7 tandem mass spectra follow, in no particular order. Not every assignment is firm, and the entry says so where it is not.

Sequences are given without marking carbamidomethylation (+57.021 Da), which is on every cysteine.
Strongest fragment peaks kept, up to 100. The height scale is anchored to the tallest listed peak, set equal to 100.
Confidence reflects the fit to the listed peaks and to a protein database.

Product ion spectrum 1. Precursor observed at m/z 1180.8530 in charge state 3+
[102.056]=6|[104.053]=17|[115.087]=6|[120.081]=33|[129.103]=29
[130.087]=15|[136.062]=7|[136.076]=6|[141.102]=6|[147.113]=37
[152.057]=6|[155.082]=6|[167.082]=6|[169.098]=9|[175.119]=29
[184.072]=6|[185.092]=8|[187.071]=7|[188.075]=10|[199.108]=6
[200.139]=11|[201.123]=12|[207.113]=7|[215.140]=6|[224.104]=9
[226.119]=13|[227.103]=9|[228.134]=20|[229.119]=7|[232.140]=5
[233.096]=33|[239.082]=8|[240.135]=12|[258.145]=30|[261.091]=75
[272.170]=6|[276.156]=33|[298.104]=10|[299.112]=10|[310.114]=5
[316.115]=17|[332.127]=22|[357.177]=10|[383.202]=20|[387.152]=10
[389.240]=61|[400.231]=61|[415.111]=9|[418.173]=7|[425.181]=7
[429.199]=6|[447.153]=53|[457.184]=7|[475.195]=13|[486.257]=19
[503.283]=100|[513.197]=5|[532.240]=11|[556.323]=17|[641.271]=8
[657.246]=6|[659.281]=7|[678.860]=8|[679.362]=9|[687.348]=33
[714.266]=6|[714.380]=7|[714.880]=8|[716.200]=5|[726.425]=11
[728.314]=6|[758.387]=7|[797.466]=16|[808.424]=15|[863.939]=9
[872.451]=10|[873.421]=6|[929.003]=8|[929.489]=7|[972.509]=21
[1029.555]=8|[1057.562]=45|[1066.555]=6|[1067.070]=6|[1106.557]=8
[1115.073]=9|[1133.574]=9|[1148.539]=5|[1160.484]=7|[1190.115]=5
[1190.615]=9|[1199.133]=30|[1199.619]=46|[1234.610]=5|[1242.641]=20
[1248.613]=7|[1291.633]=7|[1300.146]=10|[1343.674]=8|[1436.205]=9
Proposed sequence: FSGGS[+79.9663]GPSSDSPADGLSLQSTAGNRYS[+79.9663]AGLGVPQR [weak]; FS[+79.9663]GGSGPSSDSPADGLSLQSTAGNRYS[+79.9663]AGLGVPQR [very weak]; FSGGSGPS[+79.9663]SDSPADGLSLQSTAGNRYS[+79.9663]AGLGVPQR [very weak]; FSGGSGPSS[+79.9663]DSPADGLSLQSTAGNRYS[+79.9663]AGLGVPQR [very weak]
The peaks do not settle the modification site.
Fragment matches (top candidate): y1 (175.12); y3 (400.23); y5 (556.32); y7 (726.43); y8 (797.47); y21++ (1106.56); y25++ (1291.63); y3-NH3 (383.20); y10-H3PO4 (1029.56); y13-H3PO4++ (678.86); y14-H3PO4++ (714.38); y16-H3PO4++ (808.42); y17-H3PO4++ (872.45); y18-H3PO4++ (929.00); y19-H3PO4++ (972.51); y21-H3PO4++ (1057.56); y22-H3PO4++ (1115.07); y24-H3PO4++ (1199.13); y25-H3PO4++ (1242.64); y26-H3PO4++ (1300.15); y27-H3PO4++ (1343.67); b5-H3PO4 (418.17); b6-H3PO4 (475.20); b8-H3PO4 (659.28); a2 (207.11); internal-GLG (228.13); internal-GLS-H2O (240.14); internal-GLS (258.15); internal-ADGL (357.18); internal-PSSD (387.15); imm(F) (120.08); imm(Y) (136.08); y13-H3PO4++ isotope (679.36); y14-H3PO4++ isotope (714.88)

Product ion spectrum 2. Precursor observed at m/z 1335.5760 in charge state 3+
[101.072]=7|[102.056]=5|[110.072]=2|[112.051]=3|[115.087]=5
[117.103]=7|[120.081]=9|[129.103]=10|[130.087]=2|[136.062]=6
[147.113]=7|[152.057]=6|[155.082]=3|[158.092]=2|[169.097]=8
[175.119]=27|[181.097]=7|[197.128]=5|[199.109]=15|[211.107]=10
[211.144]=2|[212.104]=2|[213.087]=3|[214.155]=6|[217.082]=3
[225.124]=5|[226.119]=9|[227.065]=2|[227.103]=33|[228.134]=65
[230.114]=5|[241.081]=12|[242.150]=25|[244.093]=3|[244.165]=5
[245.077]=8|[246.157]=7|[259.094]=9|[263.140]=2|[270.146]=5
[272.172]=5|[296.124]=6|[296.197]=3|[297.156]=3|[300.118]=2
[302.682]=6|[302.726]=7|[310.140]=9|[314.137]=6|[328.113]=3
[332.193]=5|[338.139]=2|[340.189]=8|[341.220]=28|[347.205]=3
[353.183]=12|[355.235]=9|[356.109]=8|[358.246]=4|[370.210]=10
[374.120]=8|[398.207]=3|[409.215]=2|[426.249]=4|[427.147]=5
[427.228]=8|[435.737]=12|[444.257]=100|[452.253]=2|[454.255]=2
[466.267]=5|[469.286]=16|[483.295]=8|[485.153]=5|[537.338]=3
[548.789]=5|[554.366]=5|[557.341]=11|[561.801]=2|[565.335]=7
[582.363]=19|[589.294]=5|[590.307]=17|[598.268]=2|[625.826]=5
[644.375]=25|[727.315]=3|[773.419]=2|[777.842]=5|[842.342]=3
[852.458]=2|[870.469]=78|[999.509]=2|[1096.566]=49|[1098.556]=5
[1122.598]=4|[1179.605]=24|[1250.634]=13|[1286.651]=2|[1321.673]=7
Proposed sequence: VQIQLPELEEEDEEEEDEEDSAAAT[+79.9663]PEPESLPTAR [very strong]
Fragment matches: y1 (175.12); y2 (246.16); y3 (347.21); y4 (444.26); y5 (557.34); y6 (644.38); y7 (773.42); y8 (870.47); y8++ (435.74); y9 (999.51); y10 (1096.57); y10++ (548.79); b2 (228.13); b3 (341.22); b5 (582.36); y1-NH3 (158.09); y4-H2O (426.25); y4-NH3 (427.23); y8-H2O (852.46); y11-H3PO4++ (590.31); y12-H3PO4 (1250.63); y12-H3PO4++ (625.83); y13-H3PO4 (1321.67); b2-NH3 (211.11); b4-NH3 (452.25); b5-NH3 (565.34); a5 (554.37); internal-PT-H2O (181.10); internal-PT (199.11); internal-LP (211.14); internal-SAA-H2O (212.10); internal-QI-CO (214.16); internal-ES (217.08); internal-ED-H2O (227.07); internal-PE (227.10); internal-SAA (230.11); internal-EE-H2O (241.08); internal-QI (242.15); internal-ED (245.08); internal-EE (259.09); internal-PTA (270.15); internal-PES-H2O (296.12); internal-PES (314.14); internal-LPE (340.19); internal-IQL (355.24); internal-EED-H2O (356.11); internal-QIQ (370.21); internal-EED (374.12); internal-QIQL (483.30); internal-PELEEE (727.32); imm(Q) (101.07); imm(E) (102.06)

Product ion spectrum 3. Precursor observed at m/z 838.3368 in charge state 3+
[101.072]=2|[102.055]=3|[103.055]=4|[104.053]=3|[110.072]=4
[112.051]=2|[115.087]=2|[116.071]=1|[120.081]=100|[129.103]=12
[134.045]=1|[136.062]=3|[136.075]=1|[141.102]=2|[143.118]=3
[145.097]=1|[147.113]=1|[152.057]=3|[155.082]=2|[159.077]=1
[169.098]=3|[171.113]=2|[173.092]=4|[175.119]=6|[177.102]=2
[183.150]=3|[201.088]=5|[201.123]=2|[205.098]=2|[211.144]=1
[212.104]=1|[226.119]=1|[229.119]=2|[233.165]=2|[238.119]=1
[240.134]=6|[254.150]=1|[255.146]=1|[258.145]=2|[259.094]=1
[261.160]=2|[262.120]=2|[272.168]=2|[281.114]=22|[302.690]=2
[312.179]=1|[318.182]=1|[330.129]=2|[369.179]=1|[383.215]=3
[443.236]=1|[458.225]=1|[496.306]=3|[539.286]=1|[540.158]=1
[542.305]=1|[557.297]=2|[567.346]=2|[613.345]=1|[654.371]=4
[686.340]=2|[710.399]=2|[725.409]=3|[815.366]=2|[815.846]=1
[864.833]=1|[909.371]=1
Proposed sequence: AEEKVEEKEES[+79.9663]DEDMGFGLFD [strong]
Fragment matches: y1 (134.05); y2 (281.11); b2 (201.09); b3 (330.13); b4 (458.23); b5 (557.30); b6 (686.34); b7 (815.37); b5-H2O (539.29); b16-H3PO4++ (909.37); a2 (173.09); internal-GL-CO (143.12); internal-GL (171.11); internal-GF-CO (177.10); internal-VE-CO (201.12); internal-GF (205.10); internal-VE (229.12); internal-LF-CO (233.17); internal-EK-H2O (240.13); internal-EK (258.15); internal-EE (259.09); internal-LF (261.16); internal-GFG (262.12); internal-FGL (318.18); imm(E) (102.06); imm(M) (104.05); imm(F) (120.08)

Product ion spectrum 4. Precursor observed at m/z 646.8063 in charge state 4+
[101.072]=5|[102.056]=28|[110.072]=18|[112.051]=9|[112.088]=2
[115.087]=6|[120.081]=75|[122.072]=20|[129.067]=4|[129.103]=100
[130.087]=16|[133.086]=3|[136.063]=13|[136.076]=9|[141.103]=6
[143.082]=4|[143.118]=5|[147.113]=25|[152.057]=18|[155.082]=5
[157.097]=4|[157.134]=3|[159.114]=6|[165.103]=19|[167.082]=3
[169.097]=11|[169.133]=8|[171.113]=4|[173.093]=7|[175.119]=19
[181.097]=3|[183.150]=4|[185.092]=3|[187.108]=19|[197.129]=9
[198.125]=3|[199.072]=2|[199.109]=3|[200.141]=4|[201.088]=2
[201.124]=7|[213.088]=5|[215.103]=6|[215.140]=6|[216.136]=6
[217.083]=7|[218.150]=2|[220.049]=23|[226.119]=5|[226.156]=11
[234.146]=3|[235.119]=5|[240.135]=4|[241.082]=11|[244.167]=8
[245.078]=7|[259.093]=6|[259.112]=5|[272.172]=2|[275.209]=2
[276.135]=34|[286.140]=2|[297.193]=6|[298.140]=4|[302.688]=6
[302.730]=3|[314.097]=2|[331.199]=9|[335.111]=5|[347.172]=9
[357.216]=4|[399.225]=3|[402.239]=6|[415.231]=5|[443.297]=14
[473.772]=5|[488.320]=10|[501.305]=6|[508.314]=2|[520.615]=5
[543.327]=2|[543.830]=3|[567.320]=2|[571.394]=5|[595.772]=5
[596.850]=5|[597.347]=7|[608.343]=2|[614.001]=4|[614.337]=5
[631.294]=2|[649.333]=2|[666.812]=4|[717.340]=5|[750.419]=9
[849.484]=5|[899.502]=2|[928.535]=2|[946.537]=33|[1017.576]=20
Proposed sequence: KSSVVIS[+79.9663]DEEDEEEEEVKPAKK [strong]
Fragment matches: y1 (147.11); y2 (275.21); y4 (443.30); y5 (571.39); y8 (928.54); b2 (216.14); b4 (402.24); b5 (501.31); y1-H2O (129.10); y1-NH3 (130.09); y11-H2O++ (649.33); b2-H2O (198.13); b2-NH3 (199.11); b3-NH3 (286.14); b3-H2O++ (143.08); imm(E) (102.06)

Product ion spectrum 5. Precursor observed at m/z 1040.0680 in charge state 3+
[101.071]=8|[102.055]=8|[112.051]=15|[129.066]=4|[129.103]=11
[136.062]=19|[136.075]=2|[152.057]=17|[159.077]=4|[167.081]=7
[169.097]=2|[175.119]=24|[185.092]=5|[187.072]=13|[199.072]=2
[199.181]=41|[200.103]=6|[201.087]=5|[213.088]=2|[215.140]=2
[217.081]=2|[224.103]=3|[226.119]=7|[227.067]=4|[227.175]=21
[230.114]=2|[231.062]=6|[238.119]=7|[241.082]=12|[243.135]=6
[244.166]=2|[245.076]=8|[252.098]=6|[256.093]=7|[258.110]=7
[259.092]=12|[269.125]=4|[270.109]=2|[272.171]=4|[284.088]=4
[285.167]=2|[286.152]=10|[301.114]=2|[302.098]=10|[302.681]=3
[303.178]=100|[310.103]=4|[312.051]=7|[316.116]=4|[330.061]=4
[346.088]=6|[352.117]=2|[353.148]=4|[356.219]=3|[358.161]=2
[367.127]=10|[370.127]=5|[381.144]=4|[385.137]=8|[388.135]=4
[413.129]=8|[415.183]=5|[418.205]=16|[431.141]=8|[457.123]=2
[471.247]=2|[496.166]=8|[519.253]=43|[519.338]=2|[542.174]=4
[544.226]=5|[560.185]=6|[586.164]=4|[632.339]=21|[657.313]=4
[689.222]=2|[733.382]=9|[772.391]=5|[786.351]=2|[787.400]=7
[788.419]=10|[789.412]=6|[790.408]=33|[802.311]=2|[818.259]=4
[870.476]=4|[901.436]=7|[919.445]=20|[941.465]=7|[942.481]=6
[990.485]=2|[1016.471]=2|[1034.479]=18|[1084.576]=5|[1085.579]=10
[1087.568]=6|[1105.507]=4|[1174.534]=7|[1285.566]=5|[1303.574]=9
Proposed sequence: IIEDGEEEEEDDDAQES[+79.9663]ADEGTITDQR [very strong]
Fragment matches: y1 (175.12); y2 (303.18); y3 (418.21); y4 (519.25); y5 (632.34); y6 (733.38); y7 (790.41); y8 (919.45); y9 (1034.48); y10 (1105.51); b2 (227.18); b3 (356.22); b4 (471.25); b6 (657.31); b7 (786.35); y2-H2O (285.17); y2-NH3 (286.15); y7-H2O (772.39); y8-H2O (901.44); y9-H2O (1016.47); y11-H3PO4 (1174.53); y12-H3PO4 (1303.57); a2 (199.18); internal-GT (159.08); internal-GE (187.07); internal-TD-H2O (199.07); internal-AQ (200.10); internal-TI (215.14); internal-TD (217.08); internal-ED-H2O (227.07); internal-QE-CO (230.11); internal-DD (231.06); internal-EE-H2O (241.08); internal-IE (243.14); internal-ED (245.08); internal-QE (258.11); internal-EE (259.09); internal-EDG-H2O (284.09); internal-EDG (302.10); internal-GEE (316.12); internal-DDD (346.09); internal-IED (358.16); internal-EEE-H2O (370.13); internal-EEE (388.14); internal-IEDG (415.18); internal-EDGE (431.14); imm(Q) (101.07); imm(E) (102.06)

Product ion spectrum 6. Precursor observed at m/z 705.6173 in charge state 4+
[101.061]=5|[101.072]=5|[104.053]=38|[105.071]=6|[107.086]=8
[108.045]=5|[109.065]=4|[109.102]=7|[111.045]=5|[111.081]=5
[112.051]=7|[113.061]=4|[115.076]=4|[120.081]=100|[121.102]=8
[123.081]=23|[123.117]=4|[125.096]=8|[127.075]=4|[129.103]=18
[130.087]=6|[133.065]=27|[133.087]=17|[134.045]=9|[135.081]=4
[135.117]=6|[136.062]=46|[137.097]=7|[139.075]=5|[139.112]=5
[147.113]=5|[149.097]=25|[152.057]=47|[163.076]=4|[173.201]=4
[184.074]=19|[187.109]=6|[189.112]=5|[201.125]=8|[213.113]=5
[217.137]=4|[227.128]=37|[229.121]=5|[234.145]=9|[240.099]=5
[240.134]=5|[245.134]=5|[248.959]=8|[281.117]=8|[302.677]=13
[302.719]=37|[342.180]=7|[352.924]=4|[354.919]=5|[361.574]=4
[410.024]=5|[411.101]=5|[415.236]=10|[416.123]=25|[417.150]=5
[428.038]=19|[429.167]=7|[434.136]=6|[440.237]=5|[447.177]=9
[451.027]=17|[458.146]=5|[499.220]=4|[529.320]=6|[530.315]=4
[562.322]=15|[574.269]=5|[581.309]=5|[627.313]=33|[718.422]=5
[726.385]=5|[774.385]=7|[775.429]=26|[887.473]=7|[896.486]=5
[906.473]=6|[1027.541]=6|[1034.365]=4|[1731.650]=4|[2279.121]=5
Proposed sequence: [+42.0106]-AEQQKVLGMPPFVADFLMGGVSAAVSK [strong]
Fragment matches: y1 (147.11); y2 (234.15); y6 (562.32); y8 (718.42); y9 (775.43); y10 (906.47); b4 (499.22); b5 (627.31); b6 (726.39); b8 (896.49); b9 (1027.54); y1-H2O (129.10); y1-NH3 (130.09); b8-NH3++ (440.24); internal-PPF (342.18); internal-PFVA (415.24); imm(Q) (101.07); imm(M) (104.05); imm(F) (120.08)

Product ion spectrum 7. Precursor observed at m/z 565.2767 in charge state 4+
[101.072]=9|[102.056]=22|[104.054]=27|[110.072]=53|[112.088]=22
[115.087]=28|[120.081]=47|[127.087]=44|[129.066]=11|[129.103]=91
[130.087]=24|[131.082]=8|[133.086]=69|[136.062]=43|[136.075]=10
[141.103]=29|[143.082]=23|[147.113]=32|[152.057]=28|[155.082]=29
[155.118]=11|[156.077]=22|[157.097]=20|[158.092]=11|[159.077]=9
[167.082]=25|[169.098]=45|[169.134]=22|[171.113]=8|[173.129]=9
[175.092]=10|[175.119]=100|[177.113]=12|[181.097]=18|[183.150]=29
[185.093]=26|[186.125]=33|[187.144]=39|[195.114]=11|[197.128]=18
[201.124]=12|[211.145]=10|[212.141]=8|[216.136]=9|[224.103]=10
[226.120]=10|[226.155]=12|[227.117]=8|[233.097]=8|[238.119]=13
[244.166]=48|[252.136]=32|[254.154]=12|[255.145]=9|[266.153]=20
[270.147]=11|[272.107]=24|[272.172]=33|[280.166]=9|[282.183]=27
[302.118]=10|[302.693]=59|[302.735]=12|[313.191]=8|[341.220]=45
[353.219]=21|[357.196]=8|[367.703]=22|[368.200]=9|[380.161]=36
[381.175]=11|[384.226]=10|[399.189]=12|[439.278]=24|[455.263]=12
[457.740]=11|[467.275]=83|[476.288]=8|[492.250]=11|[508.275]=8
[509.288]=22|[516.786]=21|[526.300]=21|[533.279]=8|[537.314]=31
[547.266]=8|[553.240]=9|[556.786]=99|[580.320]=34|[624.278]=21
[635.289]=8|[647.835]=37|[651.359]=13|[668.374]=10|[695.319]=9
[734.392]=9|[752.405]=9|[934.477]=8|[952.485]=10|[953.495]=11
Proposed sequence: RPSPAAATAEPATEAAAAAAAS[+79.9663]PK [very strong]
Fragment matches: y1 (147.11); y2 (244.17); y5 (553.24); y6 (624.28); y7 (695.32); b5 (509.29); b5++ (255.15); b6 (580.32); b7 (651.36); b8 (752.41); b10 (952.49); y1-H2O (129.10); y1-NH3 (130.09); y2-H2O (226.16); y3-H3PO4 (313.19); y3-H3PO4++ (157.10); y4-H3PO4 (384.23); y5-H3PO4 (455.26); y6-H3PO4 (526.30); y8-H3PO4 (668.37); b8-H2O (734.39); b8-H2O++ (367.70); b10-H2O (934.48); imm(E) (102.06); imm(R-NH3) (112.09); b10 isotope (953.50)

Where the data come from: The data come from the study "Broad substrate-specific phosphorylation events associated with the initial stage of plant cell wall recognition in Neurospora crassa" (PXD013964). This sample is of Neurospora crassa origin. Proteins were proteolysed with trypsin. Measurements were performed with Q Exactive as the instrument.